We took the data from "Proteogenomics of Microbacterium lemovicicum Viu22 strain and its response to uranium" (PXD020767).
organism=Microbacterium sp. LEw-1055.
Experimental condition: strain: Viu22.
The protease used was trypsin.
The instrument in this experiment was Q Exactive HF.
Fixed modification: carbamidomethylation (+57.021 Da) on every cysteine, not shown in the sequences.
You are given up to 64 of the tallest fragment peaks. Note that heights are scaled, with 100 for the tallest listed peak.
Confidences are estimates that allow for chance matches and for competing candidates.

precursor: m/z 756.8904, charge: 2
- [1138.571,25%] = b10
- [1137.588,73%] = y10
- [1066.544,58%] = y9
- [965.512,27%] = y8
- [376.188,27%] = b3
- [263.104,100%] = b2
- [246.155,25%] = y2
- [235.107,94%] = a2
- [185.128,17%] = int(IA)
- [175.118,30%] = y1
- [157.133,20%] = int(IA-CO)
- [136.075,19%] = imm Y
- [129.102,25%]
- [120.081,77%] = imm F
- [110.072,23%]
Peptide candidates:
1. DFIATSYQVLEAR [high]
Formula: C68H105N17O22 | Precursor error: +2.8 ppm | Cleavages seen: 7 of 12 | Neutral mass: 1511.766 Da | Order taken from the database: D1-F2, S6-L10